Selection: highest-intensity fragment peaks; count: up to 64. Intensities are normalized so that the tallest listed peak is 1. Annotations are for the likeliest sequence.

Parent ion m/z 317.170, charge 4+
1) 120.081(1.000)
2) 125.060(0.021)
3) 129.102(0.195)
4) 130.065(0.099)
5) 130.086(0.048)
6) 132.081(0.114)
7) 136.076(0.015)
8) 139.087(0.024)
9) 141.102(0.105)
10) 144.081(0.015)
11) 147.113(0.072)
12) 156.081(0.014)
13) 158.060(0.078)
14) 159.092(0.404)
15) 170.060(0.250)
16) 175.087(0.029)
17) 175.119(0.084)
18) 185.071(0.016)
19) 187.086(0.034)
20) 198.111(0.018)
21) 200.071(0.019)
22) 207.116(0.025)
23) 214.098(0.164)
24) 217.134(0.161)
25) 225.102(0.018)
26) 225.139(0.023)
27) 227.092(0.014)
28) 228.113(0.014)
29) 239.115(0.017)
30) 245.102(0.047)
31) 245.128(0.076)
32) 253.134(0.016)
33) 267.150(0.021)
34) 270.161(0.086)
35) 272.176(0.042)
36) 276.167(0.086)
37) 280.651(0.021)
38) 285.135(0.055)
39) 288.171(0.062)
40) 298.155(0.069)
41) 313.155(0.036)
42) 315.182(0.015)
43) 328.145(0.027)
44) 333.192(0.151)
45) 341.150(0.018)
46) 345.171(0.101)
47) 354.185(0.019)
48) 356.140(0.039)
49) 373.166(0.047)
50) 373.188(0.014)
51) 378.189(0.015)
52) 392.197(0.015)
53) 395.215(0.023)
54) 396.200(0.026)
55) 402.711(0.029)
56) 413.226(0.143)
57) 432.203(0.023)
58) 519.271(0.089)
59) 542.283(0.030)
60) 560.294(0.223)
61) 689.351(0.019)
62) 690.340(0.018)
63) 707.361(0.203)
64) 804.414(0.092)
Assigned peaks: 175.119 is y1 | 276.167 is y2 | 413.226 is y3 | 207.116 is y3^2+ | 560.294 is y4 | 280.651 is y4^2+ | 707.361 is y5 | 354.185 is y5^2+ | 804.414 is y6 | 402.711 is y6^2+ | 395.215 is y3-H2O | 396.200 is y3-NH3 | 198.111 is y3-H2O^2+ | 542.283 is y4-H2O | 690.340 is y5-NH3 | 689.351 is b5-NH3 | 217.134 is int PF-CO | 239.115 is int HT | 245.128 is int PF | 285.135 is int FH | 315.182 is int WK | 392.197 is int PFF | 432.203 is int FFH | 120.081 is F immonium | 159.092 is W immonium
Candidate: FWKPFFHTR - 99%
PTMs: none
Calculated mass: 1264.6505 Da
Source protein: SAM50-like protein CG7639 (CG7639, Q9V784)
Residues: 155-163
Precursor neutral mass: 1264.651 Da
Stretches of unproven order: F1-K3

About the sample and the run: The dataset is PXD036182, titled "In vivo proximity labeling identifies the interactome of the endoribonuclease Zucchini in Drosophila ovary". Sample origin: Drosophila melanogaster. Recorded for this sample: material: ovary; extract: streptavidin-enriched biotinylated peptides. Enzyme used for proteolysis: trypsin. How were the spectra acquired? On Orbitrap Eclipse, using HCD.